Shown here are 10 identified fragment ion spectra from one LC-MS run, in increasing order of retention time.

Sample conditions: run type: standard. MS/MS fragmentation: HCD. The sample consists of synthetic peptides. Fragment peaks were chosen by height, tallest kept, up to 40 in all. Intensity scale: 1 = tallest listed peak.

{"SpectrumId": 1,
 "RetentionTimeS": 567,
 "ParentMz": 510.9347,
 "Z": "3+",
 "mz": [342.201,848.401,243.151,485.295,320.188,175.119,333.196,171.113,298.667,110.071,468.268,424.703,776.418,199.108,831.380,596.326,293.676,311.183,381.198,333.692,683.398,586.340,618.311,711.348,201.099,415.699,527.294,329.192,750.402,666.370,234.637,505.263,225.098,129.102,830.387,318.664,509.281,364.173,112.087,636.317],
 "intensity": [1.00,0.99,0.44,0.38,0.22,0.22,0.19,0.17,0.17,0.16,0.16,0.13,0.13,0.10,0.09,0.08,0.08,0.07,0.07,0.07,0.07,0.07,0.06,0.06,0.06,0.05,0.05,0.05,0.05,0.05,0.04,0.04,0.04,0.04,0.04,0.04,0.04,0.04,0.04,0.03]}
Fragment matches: 110.071 = Imm-H, 112.087 = Imm-R-NH3, 171.113 = internal PT-CO, 175.119 = y1, 199.108 = internal PT, 225.098 = b2, 234.637 = y4-NH3²⁺, 243.151 = y4²⁺, 293.676 = y5²⁺, 311.183 = internal PGR, 318.664 = b6²⁺, 333.196 = y6-H2O²⁺, 333.692 = y6-NH3²⁺, 342.201 = y6²⁺, 364.173 = b3-NH3, 381.198 = b3, 415.699 = b8-H2O²⁺, 424.703 = b8²⁺, 468.268 = y4-NH3, 485.295 = y4, 505.263 = precursor-NH3³⁺, 509.281 = internal PTPGR, 586.340 = y5, 618.311 = b6-H2O, 636.317 = b6, 666.370 = y6-NH3, 683.398 = y6, 830.387 = b8-H2O, 831.380 = b8-NH3, 848.401 = b8
Candidate: HSRPASPDPTPGRR
Certainty: almost certain
PTMs: none
Formula: C63H103N25O20
Explained intensity: 84%
Precursor neutral mass: 1529.782 Da

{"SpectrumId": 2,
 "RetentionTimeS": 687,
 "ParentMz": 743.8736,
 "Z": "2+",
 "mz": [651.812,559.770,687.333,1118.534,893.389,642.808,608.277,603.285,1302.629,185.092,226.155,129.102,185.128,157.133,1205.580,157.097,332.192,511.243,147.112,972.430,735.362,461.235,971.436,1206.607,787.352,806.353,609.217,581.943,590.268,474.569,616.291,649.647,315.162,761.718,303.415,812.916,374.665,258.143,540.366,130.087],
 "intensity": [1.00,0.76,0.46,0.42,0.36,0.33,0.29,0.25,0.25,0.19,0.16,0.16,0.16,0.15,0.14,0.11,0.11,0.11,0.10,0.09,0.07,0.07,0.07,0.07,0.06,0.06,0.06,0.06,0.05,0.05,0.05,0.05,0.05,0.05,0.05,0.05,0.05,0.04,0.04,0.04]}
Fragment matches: 129.102 = y1-H2O, 130.087 = y1-NH3, 147.112 = y1, 157.097 = internal PS-CO, 157.133 = a2, 185.092 = internal PS, 185.128 = b2, 226.155 = internal PK, 258.143 = y2-NH3, 315.162 = y3-NH3, 332.192 = y3, 461.235 = y4, 511.243 = y9²⁺, 559.770 = y10²⁺, 603.285 = y11²⁺, 642.808 = y12-H2O²⁺, 651.812 = y12²⁺, 687.333 = y13²⁺, 735.362 = precursor-NH3²⁺, 806.353 = y7, 893.389 = y8, 1118.534 = y10, 1302.629 = y12
Candidate: IAPSPKSSEEEGQK
Certainty: almost certain
PTMs: none
Formula: C62H103N17O25
Explained intensity: 81%
Precursor neutral mass: 1485.733 Da

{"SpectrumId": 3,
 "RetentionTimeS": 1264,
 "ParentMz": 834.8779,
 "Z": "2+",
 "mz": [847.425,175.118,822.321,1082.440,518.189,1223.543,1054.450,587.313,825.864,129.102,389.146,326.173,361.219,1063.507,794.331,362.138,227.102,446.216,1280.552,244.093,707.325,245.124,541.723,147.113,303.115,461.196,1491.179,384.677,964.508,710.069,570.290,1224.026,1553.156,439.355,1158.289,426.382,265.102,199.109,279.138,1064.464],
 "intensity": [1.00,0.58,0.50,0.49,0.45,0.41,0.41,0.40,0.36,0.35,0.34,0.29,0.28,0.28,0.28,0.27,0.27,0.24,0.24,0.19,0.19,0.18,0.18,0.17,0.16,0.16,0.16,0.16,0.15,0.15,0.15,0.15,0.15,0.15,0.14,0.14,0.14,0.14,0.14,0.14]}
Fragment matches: 175.118 = y1, 227.102 = internal EP, 245.124 = y2-NH3, 326.173 = internal PEV, 361.219 = y3, 446.216 = b4, 541.723 = b9²⁺, 570.290 = y5-NH3, 587.313 = y5, 794.331 = a7, 822.321 = b7, 825.864 = precursor-H2O²⁺, 847.425 = y7, 1063.507 = y9, 1082.440 = b9, 1223.543 = y10
Candidate: MASRC(cam)SEPYPEVSR
Certainty: highly likely
PTMs: carbamidomethylation on C5
Formula: C68H109N21O24S2
Explained intensity: 55%
Precursor neutral mass: 1667.741 Da

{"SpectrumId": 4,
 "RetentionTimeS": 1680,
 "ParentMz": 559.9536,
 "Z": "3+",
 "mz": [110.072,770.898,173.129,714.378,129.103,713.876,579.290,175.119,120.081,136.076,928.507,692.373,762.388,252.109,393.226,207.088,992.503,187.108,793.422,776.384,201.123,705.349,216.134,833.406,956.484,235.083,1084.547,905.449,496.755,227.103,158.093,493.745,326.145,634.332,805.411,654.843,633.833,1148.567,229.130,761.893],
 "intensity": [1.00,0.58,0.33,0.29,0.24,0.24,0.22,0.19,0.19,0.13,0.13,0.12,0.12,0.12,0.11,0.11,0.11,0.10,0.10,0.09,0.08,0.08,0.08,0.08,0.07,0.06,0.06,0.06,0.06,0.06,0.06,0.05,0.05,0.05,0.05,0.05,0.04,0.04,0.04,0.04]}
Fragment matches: 110.072 = Imm-H, 120.081 = Imm-F, 136.076 = Imm-Y, 158.093 = y1-NH3, 175.119 = y1, 187.108 = internal SV, 229.130 = y2-NH3, 235.083 = b2-NH3, 252.109 = b2, 393.226 = y3, 493.745 = b8²⁺, 579.290 = y5, 692.373 = y6, 705.349 = b6-NH3, 713.876 = y12²⁺, 714.378 = y12²⁺ isotope, 761.893 = y13-H2O²⁺, 762.388 = y13-NH3²⁺, 770.898 = y13²⁺, 793.422 = y7, 956.484 = y8, 1084.547 = y9
Candidate: HNSVRQYTLGEFAR
Certainty: almost certain
PTMs: none
Formula: C73H112N24O22
Explained intensity: 70%
Precursor neutral mass: 1676.839 Da

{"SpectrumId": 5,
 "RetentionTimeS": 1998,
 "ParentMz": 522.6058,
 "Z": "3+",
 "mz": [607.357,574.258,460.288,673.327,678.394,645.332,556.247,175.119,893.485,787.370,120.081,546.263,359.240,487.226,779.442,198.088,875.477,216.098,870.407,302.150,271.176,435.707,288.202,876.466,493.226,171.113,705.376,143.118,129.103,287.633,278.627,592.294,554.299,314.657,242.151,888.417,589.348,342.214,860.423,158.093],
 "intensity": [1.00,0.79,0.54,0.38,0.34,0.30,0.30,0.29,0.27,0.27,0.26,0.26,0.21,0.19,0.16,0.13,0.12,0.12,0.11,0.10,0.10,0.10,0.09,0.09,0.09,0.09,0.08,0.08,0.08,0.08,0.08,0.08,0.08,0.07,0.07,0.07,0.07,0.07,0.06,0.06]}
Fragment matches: 120.081 = Imm-F, 158.093 = y1-NH3, 175.119 = y1, 198.088 = internal TN-H2O, 216.098 = internal TN, 271.176 = y2-NH3, 278.627 = b5-H2O²⁺, 287.633 = b5²⁺, 288.202 = y2, 342.214 = y3-NH3, 359.240 = y3, 435.707 = b8-H2O²⁺, 460.288 = y4, 487.226 = b4, 546.263 = a5, 556.247 = b5-H2O, 574.258 = b5, 589.348 = y5-H2O, 607.357 = y5, 645.332 = a6, 673.327 = b6, 678.394 = y6, 779.442 = y7, 787.370 = b7, 860.423 = a8, 870.407 = b8-H2O, 875.477 = y8-H2O, 876.466 = y8-NH3, 888.417 = b8, 893.485 = y8
Candidate: DRTNSVNTAFTALR
Certainty: almost certain
PTMs: none
Formula: C65H108N22O23
Explained intensity: 89%
Precursor neutral mass: 1564.796 Da

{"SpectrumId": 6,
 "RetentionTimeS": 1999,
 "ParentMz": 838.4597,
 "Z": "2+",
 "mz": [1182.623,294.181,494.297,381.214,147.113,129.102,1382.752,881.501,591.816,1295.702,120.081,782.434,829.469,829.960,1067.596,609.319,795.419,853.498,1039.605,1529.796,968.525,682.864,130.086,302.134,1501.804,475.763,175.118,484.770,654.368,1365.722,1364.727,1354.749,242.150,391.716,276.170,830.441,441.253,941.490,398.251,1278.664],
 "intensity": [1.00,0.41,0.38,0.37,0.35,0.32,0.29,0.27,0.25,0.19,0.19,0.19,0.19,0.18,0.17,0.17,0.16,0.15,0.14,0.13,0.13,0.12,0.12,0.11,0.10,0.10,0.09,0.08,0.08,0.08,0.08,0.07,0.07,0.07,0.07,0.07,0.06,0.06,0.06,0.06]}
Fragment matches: 120.081 = Imm-F, 129.102 = y1-H2O, 130.086 = y1-NH3, 147.113 = y1, 242.150 = b2, 276.170 = y2-H2O, 294.181 = y2, 302.134 = internal SVD, 381.214 = y3, 398.251 = b3, 441.253 = b7²⁺, 475.763 = b8-H2O²⁺, 484.770 = b8²⁺, 494.297 = y4, 591.816 = b10²⁺, 609.319 = y5, 654.368 = b5, 682.864 = b12-H2O²⁺, 782.434 = b6, 795.419 = y7, 829.469 = precursor-H2O²⁺, 829.960 = precursor-NH3²⁺, 853.498 = a7, 881.501 = b7, 968.525 = b8, 1039.605 = a9, 1067.596 = b9, 1182.623 = b10, 1278.664 = y11, 1295.702 = b11, 1354.749 = a12, 1364.727 = b12-H2O, 1365.722 = b12-NH3, 1382.752 = b12, 1501.804 = a13, 1529.796 = b13
Candidate: LQRQQQVSVDLSFK
Certainty: almost certain
PTMs: none
Formula: C73H122N22O23
Explained intensity: 96%
Precursor neutral mass: 1674.905 Da

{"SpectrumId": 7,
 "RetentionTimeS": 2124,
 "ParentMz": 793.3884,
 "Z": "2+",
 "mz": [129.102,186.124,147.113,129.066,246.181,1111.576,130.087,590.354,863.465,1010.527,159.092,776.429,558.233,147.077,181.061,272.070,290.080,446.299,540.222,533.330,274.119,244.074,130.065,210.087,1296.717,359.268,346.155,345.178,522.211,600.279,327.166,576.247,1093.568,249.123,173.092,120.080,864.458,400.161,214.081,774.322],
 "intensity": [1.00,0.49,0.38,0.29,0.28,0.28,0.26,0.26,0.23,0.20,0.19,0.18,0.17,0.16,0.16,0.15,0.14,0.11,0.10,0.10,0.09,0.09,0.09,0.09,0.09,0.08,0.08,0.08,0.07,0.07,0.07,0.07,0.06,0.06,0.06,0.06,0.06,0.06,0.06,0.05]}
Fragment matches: 120.080 = Imm-F, 129.102 = y1-H2O, 130.087 = y1-NH3, 147.113 = y1, 159.092 = Imm-W, 186.124 = internal GK, 246.181 = y2, 249.123 = internal TF, 272.070 = b2-H2O, 274.119 = internal SW, 290.080 = b2, 345.178 = internal GSSL, 346.155 = internal C(cam)GK, 359.268 = y3, 446.299 = y4, 533.330 = y5, 558.233 = b5-H2O, 576.247 = b5, 590.354 = y6, 776.429 = y7, 863.465 = y8, 1010.527 = y9, 1093.568 = y10-H2O, 1111.576 = y10, 1296.717 = y12
Candidate: EC(cam)GKTFSWGSSLVK
Certainty: almost certain
PTMs: carbamidomethylation on C2
Formula: C70H108N18O22S
Explained intensity: 77%
Precursor neutral mass: 1584.762 Da

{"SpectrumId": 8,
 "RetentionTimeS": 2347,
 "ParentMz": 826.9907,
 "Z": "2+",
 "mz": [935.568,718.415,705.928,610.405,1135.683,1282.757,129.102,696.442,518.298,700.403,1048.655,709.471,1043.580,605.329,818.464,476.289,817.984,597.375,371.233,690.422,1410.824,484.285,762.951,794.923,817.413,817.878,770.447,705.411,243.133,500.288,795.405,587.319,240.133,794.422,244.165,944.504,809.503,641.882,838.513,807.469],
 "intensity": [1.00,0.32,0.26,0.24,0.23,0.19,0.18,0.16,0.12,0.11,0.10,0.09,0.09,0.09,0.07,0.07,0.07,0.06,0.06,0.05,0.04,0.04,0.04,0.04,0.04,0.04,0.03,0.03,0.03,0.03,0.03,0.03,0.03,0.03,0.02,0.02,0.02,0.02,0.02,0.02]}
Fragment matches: 129.102 = y1-H2O, 243.133 = b2, 244.165 = y2, 371.233 = b3, 476.289 = internal KFSL, 500.288 = b4-H2O, 518.298 = b4, 587.319 = b5-H2O, 605.329 = b5, 610.405 = y5, 641.882 = y11²⁺, 690.422 = a6, 700.403 = b6-H2O, 705.411 = b12²⁺, 705.928 = y12²⁺, 709.471 = y6, 718.415 = b6, 770.447 = y13²⁺, 817.984 = precursor-H2O²⁺, 838.513 = y7, 935.568 = y8, 944.504 = b8, 1043.580 = b9, 1048.655 = y9, 1135.683 = y10, 1282.757 = y11
Candidate: LEKFSLPEVPLRPK
Certainty: almost certain
PTMs: none
Formula: C78H129N19O20
Explained intensity: 84%
Precursor neutral mass: 1651.967 Da

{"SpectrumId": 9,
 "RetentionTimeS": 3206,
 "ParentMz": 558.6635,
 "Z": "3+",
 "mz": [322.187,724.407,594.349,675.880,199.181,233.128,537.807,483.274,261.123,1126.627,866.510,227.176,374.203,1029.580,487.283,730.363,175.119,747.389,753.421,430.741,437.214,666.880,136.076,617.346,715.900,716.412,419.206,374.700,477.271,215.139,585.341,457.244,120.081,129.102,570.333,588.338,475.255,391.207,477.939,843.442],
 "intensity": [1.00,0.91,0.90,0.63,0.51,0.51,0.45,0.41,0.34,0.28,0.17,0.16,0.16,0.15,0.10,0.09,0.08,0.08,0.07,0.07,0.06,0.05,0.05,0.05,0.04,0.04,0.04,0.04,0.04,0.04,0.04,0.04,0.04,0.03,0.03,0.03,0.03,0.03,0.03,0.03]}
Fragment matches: 120.081 = Imm-F, 136.076 = Imm-Y, 175.119 = y1, 199.181 = a2, 215.139 = internal LT, 227.176 = b2, 233.128 = internal PY-CO, 261.123 = internal PY, 322.187 = y2, 419.206 = y3-H2O, 430.741 = y7²⁺, 437.214 = y3, 475.255 = internal PYLT, 483.274 = y12³⁺, 537.807 = y9²⁺, 585.341 = y10-H2O²⁺, 588.338 = internal PYLTL, 594.349 = y10²⁺, 666.880 = y11-H2O²⁺, 675.880 = y11²⁺, 715.900 = y12-NH3²⁺, 724.407 = y12²⁺, 730.363 = y6-NH3, 747.389 = y6, 843.442 = y7-NH3
Candidate: LLPYLTLLPGRDFR
Certainty: almost certain
PTMs: none
Formula: C80H128N20O19
Explained intensity: 84%
Precursor neutral mass: 1672.969 Da

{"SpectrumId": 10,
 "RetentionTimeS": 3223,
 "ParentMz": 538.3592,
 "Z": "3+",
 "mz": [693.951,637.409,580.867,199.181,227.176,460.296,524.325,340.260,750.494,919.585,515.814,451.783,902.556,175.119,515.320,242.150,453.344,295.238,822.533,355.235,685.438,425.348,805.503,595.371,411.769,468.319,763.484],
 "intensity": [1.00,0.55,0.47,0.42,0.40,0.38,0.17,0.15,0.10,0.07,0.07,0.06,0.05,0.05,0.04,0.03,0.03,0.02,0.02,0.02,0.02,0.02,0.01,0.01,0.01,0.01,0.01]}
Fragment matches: 175.119 = y1, 199.181 = a2, 227.176 = b2, 242.150 = internal LQ, 340.260 = b3, 355.235 = internal LLQ, 411.769 = y7²⁺, 425.348 = a4, 451.783 = y8-NH3²⁺, 453.344 = b4, 460.296 = y8²⁺, 468.319 = internal LLLQ, 515.814 = y9-NH3²⁺, 524.325 = y9²⁺, 580.867 = y10²⁺, 595.371 = y5-NH3, 637.409 = y11²⁺, 685.438 = y12-NH3²⁺, 693.951 = y12²⁺, 750.494 = y13²⁺, 805.503 = y7-NH3, 822.533 = y7, 902.556 = y8-NH3, 919.585 = y8
Candidate: LLLLLQPPLPRALR
Certainty: almost certain
PTMs: none
Formula: C77H137N21O16
Explained intensity: 98%
Precursor neutral mass: 1612.056 Da